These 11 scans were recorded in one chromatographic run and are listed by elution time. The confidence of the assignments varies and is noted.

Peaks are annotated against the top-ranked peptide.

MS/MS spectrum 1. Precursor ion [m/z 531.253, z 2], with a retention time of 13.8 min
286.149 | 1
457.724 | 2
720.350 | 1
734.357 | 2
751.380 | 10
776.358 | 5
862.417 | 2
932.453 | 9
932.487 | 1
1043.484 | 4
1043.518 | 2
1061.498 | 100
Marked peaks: b2 286.149; b7²⁺ 457.724; b6-NH3 734.357; b6 751.380; y6 776.358; y7 932.453; precursor 1061.498
Top candidate: ERPRPDYE
P(correct): 0.99
Next best: n/a
Explained intensity: 93%; Bonds covered: 4 of 7; Protein: Beta-barrel porin type 2 (CCNA_00162, A0A0H3C3X1); Peptide ends: one end was not made by the enzyme; Order taken from the database: P3-D6

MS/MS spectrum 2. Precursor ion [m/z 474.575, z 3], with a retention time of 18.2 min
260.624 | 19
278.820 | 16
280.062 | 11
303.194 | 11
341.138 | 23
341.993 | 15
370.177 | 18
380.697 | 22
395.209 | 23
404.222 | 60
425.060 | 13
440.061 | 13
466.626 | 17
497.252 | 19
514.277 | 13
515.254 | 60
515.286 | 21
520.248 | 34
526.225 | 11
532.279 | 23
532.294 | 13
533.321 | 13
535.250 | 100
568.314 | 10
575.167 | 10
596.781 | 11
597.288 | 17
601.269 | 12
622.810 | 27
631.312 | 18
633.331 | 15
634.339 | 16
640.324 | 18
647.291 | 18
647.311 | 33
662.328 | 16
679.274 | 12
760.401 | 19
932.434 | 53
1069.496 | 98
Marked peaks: y6²⁺ 380.697; y3 404.222; y4-H2O 514.277; y4-NH3 515.254; int(PIHGD) 520.248; y4 532.279; y9²⁺ 535.250; y11-H2O²⁺ 631.312; int(PIHGDL) 633.331; y11²⁺ 640.324; y5 647.311; b7 662.328; y6 760.401; y8 932.434; y9 1069.496
Top candidate: AAPIHGDLDQTQR
P(correct): 0.99
Next best: n/a
Explained intensity: 60%; Bonds covered: 7 of 12; Protein: DEAD-box ATP-dependent RNA helicase RhpA (rhlB, A0A0H3C8I9); Peptide ends: one end was not made by the enzyme; Order taken from the database: P3-I4, G6-D7, T11-R13

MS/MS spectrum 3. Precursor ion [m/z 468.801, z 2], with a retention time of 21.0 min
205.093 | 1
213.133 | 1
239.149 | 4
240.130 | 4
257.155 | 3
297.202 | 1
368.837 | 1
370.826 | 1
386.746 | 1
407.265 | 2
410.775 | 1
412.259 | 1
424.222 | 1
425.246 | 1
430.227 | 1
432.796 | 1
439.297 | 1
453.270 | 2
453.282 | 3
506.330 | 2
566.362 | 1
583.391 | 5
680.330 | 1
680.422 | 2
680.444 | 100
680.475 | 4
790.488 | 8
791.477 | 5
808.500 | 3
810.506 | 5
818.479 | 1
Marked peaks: b2-H2O 239.149; b2-NH3 240.130; int(PLPV) 407.265; y4-NH3 453.282; int(PLPVV) 506.330; y5-NH3 566.362; y5 583.391; y6 680.444; y7-NH3 791.477; y7 808.500
Top candidate: KQPLPVVR
P(correct): 0.85
Next best: n/a
Explained intensity: 76%; Bonds covered: 3 of 7; Protein: Fumarate hydratase class II (fumC, Q9A6I5); Peptide ends: one end was not made by the enzyme; Order taken from the database: L4-R8

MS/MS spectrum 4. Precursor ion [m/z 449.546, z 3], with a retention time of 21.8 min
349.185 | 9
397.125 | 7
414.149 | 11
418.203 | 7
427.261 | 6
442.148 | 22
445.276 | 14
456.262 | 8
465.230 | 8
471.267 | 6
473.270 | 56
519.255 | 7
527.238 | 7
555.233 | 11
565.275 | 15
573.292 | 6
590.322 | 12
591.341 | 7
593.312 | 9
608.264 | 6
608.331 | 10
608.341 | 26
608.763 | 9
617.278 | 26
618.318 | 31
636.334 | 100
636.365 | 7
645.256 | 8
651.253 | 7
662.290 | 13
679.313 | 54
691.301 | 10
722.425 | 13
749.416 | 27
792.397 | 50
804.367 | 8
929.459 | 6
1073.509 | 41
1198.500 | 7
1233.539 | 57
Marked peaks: y3 418.203; int(C(+57.02)SGH) 442.148; y7²⁺ 465.230; a5 527.238; b5 555.233; y4 565.275; y10-H2O²⁺ 608.264; y10-NH3²⁺ 608.763; y10²⁺ 617.278; y5-NH3 662.290; y5 679.313; y6 792.397; y7 929.459; y9 1073.509; y10 1233.539
Top candidate: IC(+57.02)SGHLNFQDR
P(correct): 0.99
Next best: n/a
Explained intensity: 44%; Bonds covered: 7 of 10; Protein: 3-oxoacyl-(Acyl-carrier-protein) synthase III (CCNA_01509, A0A0H3C9K7); Peptide ends: one end was not made by the enzyme; Order taken from the database: S3-G4, Q9-R11

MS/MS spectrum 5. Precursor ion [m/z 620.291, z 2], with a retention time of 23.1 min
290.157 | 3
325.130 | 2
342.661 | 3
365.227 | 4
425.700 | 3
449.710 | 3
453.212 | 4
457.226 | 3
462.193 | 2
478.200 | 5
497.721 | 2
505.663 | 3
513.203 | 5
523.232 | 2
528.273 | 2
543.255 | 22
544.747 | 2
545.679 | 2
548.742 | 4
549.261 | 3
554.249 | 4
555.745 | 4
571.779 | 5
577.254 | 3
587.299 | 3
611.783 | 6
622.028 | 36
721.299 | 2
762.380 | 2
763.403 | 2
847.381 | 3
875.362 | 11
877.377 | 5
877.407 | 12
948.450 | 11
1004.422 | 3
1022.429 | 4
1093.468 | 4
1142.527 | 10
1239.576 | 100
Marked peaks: int(AYFA) 453.212; b5 478.200; y4 528.273; y9²⁺ 543.255; precursor-NH3²⁺ 611.783; y6 762.380; b8 875.362; y7 877.407; y8 948.450; b9-H2O 1004.422; b9 1022.429; b10 1093.468; y10 1142.527; precursor 1239.576
Top candidate: PGHADYAYFAK
P(correct): 0.99
Next best: n/a
Explained intensity: 63%; Bonds covered: 9 of 10; Protein: Chorismate synthase (aroC, B8H3W7); Order taken from the database: Y6-A7

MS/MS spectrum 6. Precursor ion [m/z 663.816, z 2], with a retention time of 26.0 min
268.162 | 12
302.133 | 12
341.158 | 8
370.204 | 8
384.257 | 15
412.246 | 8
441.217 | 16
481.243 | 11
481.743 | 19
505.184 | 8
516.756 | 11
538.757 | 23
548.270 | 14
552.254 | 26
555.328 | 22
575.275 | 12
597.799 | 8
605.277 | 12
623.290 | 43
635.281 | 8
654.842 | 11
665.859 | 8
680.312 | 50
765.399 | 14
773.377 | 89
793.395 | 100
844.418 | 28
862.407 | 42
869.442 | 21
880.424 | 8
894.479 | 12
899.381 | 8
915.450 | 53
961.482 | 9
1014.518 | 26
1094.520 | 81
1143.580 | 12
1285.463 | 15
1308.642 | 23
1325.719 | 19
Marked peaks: int(SVD) 302.133; b11-H2O²⁺ 481.243; b11-NH3²⁺ 481.743; b12-H2O²⁺ 538.757; b6 552.254; b7-H2O 605.277; b7 623.290; b8 680.312; a9 765.399; b9 793.395; b10-H2O 862.407; b10 880.424; b11-H2O 961.482; b12 1094.520
Top candidate: HVGSNGAGLSVDVD
P(correct): 0.90
Next best: n/a
Explained intensity: 49%; Bonds covered: 6 of 13; Protein: TonB-dependent outer membrane receptor ChvT (chvT, A0A0H3CCA6); Peptide ends: one end was not made by the enzyme; Order taken from the database: H1-G6, V11-D12, V13-D14

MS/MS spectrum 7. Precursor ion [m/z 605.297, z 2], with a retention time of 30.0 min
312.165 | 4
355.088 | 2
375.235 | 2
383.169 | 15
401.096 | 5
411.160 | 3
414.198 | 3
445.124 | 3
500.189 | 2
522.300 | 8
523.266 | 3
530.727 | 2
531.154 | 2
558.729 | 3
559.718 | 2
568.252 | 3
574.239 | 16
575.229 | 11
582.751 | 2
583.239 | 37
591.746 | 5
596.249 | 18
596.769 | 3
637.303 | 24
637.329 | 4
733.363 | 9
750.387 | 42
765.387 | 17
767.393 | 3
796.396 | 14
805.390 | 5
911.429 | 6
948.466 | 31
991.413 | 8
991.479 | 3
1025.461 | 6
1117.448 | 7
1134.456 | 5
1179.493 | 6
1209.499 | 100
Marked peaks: b4 414.198; y6 796.396; y7 911.429; y8 1025.461
Top candidate: ALNDPYFVDR
P(correct): 0.65
Next best: n/a

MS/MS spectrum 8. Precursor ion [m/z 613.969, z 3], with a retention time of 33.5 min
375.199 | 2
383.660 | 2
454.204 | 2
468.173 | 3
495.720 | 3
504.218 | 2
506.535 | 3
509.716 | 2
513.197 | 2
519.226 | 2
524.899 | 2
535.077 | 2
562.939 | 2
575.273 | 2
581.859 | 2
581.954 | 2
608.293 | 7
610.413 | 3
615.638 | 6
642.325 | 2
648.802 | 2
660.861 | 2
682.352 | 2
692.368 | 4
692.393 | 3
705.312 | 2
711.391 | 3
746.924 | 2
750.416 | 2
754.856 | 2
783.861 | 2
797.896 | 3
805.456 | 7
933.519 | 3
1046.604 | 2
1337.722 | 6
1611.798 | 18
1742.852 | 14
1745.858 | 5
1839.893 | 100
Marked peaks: int(IFN) 375.199; b8²⁺ 454.204; b9-NH3²⁺ 509.716; precursor-NH3³⁺ 608.293; y12-NH3²⁺ 660.861; y6 692.368; b12²⁺ 705.312; b13²⁺ 754.856; y14-NH3²⁺ 797.896; y7 805.456; y8 933.519; y9 1046.604; y12 1337.722; y14 1611.798; y15 1742.852; precursor 1839.893
Top candidate: PMNC(+57.02)PGHIQIFNVGQK
P(correct): 0.99
Next best: n/a
Explained intensity: 74%; Bonds covered: 9 of 15; Protein: Threonine--tRNA ligase (thrS, B8GZS7); Order taken from the database: N3-C4, P5-H7, F11-N12, G14-K16

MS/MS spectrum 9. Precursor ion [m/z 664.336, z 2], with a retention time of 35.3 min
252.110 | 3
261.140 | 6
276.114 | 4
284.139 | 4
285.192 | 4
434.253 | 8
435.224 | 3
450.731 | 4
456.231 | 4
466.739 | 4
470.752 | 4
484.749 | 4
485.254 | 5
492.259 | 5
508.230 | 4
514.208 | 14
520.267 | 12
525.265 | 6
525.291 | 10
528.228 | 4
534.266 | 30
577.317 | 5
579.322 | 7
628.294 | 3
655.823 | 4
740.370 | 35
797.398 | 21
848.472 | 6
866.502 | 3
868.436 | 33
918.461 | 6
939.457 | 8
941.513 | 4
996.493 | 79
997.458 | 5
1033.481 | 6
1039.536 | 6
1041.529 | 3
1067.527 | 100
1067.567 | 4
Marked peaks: y2 261.140; b5 514.208; b12-H2O²⁺ 525.265; b12²⁺ 534.266; precursor-NH3²⁺ 655.823; b7 740.370; b8 797.398; b9 868.436; b10 939.457; b11 996.493; a12 1039.536; b12 1067.527
Top candidate: SMTGHLLGAAGAIE
P(correct): 0.99
Next best: n/a
Explained intensity: 71%; Bonds covered: 7 of 13; Protein: 3-oxoacyl-[acyl-carrier-protein] synthase 2 (CCNA_01750, A0A0H3CA77); Peptide ends: one end was not made by the enzyme; Order taken from the database: S1-H5, I13-E14

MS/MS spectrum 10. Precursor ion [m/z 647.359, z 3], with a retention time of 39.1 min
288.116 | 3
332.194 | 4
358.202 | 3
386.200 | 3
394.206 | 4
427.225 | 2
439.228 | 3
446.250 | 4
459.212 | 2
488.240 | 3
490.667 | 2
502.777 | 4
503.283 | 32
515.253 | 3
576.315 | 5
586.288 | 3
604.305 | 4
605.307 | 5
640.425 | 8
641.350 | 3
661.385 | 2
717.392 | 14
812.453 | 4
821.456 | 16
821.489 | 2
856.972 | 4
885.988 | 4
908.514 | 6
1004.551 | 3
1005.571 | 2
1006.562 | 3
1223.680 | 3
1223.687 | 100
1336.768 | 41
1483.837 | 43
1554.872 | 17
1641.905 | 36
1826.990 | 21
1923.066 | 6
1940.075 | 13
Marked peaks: int(AFL) 332.194; b5 386.200; b6-H2O 439.228; a7 576.315; b7 604.305; y5 640.425; b8 717.392; y15-H2O²⁺ 812.453; y15²⁺ 821.456; y16²⁺ 856.972; y11 1223.687; y12 1336.768; y13 1483.837; y14 1554.872; y15 1641.905; y18 1826.990; precursor 1940.075
Top candidate: LGGASAFLPGSQVDIRPVR
P(correct): 0.90
Next best: n/a
Explained intensity: 76%; Bonds covered: 8 of 18; Protein: 30S ribosomal protein S1 (CCNA_03702, A0A0H3CCW5); Peptide ends: one end was not made by the enzyme; Order taken from the database: P9-D14, I15-R19

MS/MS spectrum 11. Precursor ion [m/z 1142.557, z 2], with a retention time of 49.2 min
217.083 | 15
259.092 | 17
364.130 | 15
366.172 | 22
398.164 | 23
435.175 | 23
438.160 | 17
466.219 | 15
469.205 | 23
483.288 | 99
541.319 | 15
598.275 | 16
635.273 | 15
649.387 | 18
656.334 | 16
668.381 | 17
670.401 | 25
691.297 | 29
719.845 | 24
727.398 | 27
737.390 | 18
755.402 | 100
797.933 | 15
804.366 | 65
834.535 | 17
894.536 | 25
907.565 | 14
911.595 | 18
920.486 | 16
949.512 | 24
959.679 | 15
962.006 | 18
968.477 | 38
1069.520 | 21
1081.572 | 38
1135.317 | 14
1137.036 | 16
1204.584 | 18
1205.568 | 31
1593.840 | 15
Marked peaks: y2-H2O 259.092; y3 364.130; y4 435.175; b5 483.288; b7 668.381; y7 691.297; b8-H2O 737.390; b8 755.402; y8 804.366; b16 1593.840
Top candidate: VNAVVQGSPLDPATMIGAQASEE
P(correct): 0.90
Next best: n/a
Explained intensity: 39%; Bonds covered: 7 of 22; Protein: Aldehyde dehydrogenase (CCNA_03695, A0A0H3CCV8); Peptide ends: one end was not made by the enzyme; Order taken from the database: V1-V5, Q6-G7, P9-M15, G17-Q19, S21-E23

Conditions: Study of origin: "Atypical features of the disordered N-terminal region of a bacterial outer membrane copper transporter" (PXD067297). Organism(s): Caulobacter vibrioides NA1000. Sample details: strain: NA1000; medium: PYE. Digestion: trypsin. Instrument: timsTOF Pro.